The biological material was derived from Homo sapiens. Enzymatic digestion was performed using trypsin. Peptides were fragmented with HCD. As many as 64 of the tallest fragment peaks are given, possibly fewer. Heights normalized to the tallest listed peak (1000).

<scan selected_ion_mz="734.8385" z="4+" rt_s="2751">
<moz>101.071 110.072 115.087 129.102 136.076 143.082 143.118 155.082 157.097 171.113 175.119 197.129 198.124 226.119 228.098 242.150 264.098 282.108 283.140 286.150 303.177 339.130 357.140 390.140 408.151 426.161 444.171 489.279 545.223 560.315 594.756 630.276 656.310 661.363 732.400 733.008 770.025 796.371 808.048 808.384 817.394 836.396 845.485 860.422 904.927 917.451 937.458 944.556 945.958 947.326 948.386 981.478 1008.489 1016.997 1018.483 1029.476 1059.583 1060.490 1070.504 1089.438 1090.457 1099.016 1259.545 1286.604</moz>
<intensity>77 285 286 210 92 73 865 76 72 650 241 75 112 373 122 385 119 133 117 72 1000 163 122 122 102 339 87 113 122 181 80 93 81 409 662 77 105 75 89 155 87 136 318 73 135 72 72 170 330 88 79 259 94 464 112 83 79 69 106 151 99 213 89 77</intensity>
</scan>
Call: (-17.03)-QSTGSAPQGPAYHGVNRTDEMLHTDQR, probability 90%
Modified residues: cyclisation to pyroglutamate on the N-terminus; Theoretical neutral mass: 2935.3267 Da; Protein: AT-rich interactive domain-containing protein 1A (ARID1A, O14497); Protein positions: 1512-1538; Protein's organism: Homo sapiens; Residues whose order the peaks leave open: Q1-G4, P7-Q8, P10-Y12, G14-D19, E20-L22, H23-D25
Fragment matches: 175.119 is y1+ | 303.177 is y2+ | 656.310 is y5+ | 1029.476 is y8+ | 836.396 is y14++ | 904.927 is y15++ | 1070.504 is y18++ | 1099.016 is y19++ | 733.008 is y19+++ | 808.048 is y21+++ | 357.140 is b4+ | 444.171 is b5+ | 286.150 is y2-NH3+ | 282.108 is b3-H2O+ | 339.130 is b4-H2O+ | 426.161 is b5-H2O+ | 226.119 is GPA internal | 283.140 is PQG internal | 101.071 is imm(Q) | 110.072 is imm(H) | 136.076 is imm(Y) | 808.384 is y21+++ M+1